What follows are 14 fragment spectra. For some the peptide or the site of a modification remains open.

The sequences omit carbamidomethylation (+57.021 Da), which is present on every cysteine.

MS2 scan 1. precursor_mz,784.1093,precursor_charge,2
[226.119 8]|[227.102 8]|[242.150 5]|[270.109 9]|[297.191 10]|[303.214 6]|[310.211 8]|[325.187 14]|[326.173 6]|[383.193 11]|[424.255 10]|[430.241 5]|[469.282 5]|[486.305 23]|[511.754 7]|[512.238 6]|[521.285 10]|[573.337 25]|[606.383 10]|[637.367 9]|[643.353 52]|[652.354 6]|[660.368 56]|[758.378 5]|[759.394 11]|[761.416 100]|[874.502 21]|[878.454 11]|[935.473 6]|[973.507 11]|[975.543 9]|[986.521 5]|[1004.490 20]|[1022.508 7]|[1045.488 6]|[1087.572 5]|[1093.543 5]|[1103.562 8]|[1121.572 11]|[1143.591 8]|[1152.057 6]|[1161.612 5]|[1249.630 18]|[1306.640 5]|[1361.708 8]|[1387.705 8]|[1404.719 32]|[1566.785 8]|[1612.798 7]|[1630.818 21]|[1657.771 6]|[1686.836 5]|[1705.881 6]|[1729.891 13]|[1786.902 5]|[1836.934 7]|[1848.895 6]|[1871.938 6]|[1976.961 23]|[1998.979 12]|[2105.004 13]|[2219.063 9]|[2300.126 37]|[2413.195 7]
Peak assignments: nothing assigned
Possible sequences: not identified

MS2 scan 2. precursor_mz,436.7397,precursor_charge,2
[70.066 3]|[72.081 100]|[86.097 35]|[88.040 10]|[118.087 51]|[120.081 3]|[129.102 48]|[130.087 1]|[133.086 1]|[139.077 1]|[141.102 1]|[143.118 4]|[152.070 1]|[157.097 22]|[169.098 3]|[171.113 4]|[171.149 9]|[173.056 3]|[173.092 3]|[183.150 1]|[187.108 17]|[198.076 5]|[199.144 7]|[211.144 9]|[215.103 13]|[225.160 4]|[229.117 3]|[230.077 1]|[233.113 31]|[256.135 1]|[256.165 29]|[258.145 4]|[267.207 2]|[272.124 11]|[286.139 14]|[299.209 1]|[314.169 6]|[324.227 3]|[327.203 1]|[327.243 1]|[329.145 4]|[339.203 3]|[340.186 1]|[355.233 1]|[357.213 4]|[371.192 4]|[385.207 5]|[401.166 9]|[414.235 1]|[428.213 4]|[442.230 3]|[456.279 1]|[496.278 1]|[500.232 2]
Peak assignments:
| m/z | ion |
|---|---|
| 118.087 | y1+ |
| 233.113 | y2+ |
| 157.097 | b2+ |
| 256.165 | b3+ |
| 355.233 | b4+ |
| 215.103 | y2-H2O+ |
| 385.207 | y4-H2O+ |
| 500.232 | y5-H2O+ |
| 129.102 | a2+ |
| 143.118 | int. GL-CO |
| 171.113 | int. GL |
| 171.149 | int. VV-CO |
| 173.056 | int. DG |
| 199.144 | int. VV |
| 229.117 | int. LD |
| 272.124 | int. VDG |
| 286.139 | int. DGL |
| 314.169 | int. VVD |
| 371.192 | int. VVDG |
| 401.166 | int. DGLD |
| 72.081 | immonium V |
| 86.097 | immonium L/I |
| 88.040 | immonium D |
Possible sequences: {"GVVVDGLDV": "60%"}

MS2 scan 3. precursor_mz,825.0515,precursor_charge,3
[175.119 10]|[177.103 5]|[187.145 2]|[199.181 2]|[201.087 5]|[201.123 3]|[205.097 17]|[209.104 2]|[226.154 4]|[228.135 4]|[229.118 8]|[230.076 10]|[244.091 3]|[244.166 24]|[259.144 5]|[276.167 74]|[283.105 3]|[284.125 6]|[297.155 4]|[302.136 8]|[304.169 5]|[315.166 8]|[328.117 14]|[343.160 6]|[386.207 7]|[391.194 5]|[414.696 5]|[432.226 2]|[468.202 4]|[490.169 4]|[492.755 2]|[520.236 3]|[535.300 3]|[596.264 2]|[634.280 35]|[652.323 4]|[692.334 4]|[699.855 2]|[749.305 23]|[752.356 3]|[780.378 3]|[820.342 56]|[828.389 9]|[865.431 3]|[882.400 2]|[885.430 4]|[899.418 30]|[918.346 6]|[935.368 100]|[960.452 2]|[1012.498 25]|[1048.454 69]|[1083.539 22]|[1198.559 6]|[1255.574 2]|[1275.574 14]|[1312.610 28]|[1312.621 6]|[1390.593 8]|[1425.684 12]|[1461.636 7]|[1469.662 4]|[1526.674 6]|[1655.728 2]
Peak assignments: nothing assigned
Possible sequences: no peptide assigned

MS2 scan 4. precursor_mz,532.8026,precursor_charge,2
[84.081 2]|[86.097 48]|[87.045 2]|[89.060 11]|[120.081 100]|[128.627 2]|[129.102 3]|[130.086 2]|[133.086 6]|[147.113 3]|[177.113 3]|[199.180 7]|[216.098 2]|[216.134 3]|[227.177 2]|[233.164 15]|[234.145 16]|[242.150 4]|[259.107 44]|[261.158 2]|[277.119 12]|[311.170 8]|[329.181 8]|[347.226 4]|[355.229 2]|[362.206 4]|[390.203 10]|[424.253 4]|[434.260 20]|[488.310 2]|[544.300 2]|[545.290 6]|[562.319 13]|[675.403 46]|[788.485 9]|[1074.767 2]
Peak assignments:
| m/z | ion |
|---|---|
| 147.113 | y1+ |
| 234.145 | y2+ |
| 347.226 | y3+ |
| 434.260 | y4+ |
| 129.102 | y1-H2O+ |
| 130.086 | y1-NH3+ |
| 216.134 | y2-H2O+ |
| 84.081 | immonium K-NH3 |
| 86.097 | immonium L/I |
Possible sequences: {"CTRVLSISK with an M+1 precursor": "80%"}

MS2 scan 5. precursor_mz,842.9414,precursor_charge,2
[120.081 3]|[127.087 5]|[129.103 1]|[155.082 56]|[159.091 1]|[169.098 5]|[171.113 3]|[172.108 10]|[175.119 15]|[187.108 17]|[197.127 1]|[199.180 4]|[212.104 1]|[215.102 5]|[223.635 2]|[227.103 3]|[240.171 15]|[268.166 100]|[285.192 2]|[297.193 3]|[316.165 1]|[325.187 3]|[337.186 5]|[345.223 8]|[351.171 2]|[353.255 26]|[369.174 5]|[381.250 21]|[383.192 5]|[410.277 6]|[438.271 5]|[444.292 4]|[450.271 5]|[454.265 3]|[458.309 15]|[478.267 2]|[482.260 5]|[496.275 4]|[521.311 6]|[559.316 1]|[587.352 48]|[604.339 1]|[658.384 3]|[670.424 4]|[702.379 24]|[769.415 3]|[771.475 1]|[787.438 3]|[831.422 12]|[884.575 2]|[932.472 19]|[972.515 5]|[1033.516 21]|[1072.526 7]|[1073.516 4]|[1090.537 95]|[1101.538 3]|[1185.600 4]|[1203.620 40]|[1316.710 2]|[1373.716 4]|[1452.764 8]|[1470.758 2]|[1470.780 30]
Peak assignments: nothing assigned
Possible sequences: no reliable match

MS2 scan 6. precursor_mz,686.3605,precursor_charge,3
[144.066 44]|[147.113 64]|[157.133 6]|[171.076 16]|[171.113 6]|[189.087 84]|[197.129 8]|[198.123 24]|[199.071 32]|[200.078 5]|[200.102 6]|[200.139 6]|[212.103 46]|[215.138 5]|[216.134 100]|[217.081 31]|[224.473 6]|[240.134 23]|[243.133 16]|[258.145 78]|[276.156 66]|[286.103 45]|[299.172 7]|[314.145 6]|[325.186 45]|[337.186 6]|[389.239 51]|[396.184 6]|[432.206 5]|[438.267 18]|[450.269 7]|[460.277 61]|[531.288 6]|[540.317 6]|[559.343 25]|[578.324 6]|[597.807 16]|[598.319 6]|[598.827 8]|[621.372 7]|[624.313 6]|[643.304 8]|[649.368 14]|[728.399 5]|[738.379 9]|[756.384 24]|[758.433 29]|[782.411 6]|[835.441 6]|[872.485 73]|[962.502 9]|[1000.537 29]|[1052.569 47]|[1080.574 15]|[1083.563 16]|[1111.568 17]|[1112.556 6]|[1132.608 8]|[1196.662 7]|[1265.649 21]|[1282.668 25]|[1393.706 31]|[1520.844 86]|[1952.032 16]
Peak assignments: nothing assigned
Possible sequences: no reliable match

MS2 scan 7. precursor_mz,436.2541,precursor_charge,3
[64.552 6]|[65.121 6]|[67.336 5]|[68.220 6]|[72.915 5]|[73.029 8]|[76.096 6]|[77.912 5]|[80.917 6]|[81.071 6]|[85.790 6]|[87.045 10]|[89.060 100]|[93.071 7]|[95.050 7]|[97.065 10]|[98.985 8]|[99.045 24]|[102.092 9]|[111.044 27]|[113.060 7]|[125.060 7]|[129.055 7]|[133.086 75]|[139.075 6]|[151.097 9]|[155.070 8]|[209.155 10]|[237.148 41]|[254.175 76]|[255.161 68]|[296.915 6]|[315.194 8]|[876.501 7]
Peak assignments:
| m/z | ion |
|---|---|
| 237.148 | y4++ |
| 315.194 | y5++ |
Possible sequences: {"LYKLCRAQVR": "25%"}

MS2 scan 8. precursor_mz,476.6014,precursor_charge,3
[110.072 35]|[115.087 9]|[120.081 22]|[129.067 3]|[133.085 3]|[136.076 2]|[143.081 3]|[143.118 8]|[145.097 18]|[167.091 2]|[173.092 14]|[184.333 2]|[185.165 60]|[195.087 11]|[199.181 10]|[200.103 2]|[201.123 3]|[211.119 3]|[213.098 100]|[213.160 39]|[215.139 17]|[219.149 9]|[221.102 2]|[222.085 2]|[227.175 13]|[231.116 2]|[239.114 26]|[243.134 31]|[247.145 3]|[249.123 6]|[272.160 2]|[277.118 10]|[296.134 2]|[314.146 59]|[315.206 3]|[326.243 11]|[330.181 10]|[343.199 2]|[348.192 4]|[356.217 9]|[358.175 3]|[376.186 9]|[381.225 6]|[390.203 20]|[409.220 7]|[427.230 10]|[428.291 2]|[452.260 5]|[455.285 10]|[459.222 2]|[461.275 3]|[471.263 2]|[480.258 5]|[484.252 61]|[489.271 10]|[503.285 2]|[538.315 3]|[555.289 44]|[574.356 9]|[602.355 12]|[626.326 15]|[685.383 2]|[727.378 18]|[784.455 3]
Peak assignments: nothing assigned
Possible sequences: none found

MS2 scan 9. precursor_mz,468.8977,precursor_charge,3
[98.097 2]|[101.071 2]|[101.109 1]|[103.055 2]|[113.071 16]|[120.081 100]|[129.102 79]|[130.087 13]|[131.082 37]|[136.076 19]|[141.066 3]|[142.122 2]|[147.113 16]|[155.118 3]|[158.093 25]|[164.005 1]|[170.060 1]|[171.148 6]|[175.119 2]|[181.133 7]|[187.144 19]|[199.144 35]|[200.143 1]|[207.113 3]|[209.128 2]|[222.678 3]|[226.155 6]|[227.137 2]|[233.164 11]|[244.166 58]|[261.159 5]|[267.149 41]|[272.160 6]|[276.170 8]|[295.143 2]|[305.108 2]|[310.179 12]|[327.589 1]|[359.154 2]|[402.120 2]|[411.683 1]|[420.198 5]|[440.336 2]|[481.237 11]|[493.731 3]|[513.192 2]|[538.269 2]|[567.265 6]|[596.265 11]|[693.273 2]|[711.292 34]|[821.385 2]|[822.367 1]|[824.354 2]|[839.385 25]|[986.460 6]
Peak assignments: nothing assigned
Possible sequences: no confident match

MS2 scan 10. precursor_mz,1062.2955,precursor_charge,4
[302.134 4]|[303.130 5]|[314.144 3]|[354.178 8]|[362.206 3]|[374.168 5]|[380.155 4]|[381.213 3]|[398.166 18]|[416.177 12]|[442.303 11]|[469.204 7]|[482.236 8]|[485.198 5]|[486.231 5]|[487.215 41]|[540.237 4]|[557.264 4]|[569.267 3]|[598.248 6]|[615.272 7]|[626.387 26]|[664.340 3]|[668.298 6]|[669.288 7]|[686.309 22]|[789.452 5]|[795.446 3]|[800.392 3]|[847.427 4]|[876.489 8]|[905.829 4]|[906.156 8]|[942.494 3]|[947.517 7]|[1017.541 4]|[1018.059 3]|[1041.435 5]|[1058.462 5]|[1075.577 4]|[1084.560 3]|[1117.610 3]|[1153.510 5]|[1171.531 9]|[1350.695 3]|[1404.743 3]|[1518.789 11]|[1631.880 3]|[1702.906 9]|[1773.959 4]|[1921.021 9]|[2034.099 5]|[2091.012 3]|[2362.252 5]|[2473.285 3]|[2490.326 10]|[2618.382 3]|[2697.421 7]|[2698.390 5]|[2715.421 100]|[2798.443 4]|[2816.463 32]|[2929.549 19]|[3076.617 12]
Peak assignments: nothing assigned
Possible sequences: none found

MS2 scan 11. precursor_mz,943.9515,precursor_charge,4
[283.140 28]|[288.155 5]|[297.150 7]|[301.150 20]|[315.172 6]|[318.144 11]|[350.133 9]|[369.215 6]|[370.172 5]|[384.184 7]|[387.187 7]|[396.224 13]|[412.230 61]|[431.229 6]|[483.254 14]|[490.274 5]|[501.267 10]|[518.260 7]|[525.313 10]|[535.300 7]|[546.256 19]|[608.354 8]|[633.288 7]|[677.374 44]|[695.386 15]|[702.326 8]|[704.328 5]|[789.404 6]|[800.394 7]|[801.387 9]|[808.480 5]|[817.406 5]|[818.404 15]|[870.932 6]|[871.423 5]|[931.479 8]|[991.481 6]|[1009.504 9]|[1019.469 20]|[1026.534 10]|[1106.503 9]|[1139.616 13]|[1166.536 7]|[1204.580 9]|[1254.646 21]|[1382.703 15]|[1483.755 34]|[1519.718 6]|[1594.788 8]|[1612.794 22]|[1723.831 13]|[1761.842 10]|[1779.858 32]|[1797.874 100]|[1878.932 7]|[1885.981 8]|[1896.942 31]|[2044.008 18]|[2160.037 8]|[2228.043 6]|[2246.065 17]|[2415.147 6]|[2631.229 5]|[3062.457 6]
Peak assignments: nothing assigned
Possible sequences: no confident match

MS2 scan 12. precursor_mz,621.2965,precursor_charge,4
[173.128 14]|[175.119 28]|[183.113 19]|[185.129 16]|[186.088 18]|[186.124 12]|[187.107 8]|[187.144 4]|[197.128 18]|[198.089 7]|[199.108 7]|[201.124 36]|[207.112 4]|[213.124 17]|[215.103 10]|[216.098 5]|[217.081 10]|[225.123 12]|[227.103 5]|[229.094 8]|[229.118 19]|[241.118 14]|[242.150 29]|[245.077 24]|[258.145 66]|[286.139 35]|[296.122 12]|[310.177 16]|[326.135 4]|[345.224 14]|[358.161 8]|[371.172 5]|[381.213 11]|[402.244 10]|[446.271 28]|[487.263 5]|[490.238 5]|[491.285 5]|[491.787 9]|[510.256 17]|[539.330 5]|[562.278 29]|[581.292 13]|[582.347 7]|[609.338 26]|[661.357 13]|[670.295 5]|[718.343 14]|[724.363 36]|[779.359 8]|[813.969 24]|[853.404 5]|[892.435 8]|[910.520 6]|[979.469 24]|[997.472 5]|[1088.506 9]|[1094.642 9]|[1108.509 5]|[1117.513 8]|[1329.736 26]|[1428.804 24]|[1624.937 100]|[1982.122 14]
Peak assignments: nothing assigned
Possible sequences: no confident match

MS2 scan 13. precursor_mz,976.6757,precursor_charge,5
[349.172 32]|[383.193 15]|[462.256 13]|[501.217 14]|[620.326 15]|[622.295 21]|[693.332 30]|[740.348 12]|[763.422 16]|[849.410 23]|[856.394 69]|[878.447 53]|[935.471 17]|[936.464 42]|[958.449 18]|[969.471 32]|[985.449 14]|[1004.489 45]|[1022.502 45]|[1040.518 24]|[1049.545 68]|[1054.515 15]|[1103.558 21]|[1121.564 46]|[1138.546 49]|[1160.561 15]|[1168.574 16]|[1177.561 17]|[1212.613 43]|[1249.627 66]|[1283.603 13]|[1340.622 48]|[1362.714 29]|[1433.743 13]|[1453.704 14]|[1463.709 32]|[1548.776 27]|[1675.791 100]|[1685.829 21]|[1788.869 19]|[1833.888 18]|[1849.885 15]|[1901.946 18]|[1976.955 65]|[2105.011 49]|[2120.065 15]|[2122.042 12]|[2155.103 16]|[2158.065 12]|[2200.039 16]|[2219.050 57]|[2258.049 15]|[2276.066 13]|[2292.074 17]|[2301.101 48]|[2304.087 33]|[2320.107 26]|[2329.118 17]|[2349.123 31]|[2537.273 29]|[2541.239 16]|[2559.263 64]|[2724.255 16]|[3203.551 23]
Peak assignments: nothing assigned
Possible sequences: unidentified

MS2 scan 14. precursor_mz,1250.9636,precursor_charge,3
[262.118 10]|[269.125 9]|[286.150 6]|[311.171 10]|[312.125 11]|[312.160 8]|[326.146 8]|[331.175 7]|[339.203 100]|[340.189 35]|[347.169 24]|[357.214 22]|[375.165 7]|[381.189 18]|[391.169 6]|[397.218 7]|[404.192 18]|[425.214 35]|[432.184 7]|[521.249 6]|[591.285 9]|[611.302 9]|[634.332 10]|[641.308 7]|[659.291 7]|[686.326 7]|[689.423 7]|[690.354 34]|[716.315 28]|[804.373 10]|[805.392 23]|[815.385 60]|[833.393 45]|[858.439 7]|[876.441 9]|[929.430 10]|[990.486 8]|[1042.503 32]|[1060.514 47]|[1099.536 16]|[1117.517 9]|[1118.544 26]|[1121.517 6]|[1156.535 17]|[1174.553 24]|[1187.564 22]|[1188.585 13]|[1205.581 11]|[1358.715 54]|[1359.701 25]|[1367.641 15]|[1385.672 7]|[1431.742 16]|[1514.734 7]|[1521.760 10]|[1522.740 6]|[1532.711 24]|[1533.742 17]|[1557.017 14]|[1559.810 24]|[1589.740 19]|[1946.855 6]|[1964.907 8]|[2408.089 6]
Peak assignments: nothing assigned
Possible sequences: unassigned

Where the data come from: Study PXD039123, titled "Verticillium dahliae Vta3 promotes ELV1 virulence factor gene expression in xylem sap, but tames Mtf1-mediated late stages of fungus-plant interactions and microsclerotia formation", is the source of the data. The biological material was derived from Verticillium dahliae JR2. Mycelium grown 5 days in potato dextrose medium; protein extraction, GFP-Trap agarose pull-down, chloroform-methanol extraction, trypsin digest with RapiGest, StageTip cleanup; nanoLC-MS/MS on Q Exactive HF (HCD), MaxQuant/Perseus label-free analysis. The peptides result from digestion with trypsin. Mass spectrometer used: Q Exactive HF. Note that fragments of known charge are reported as if singly charged.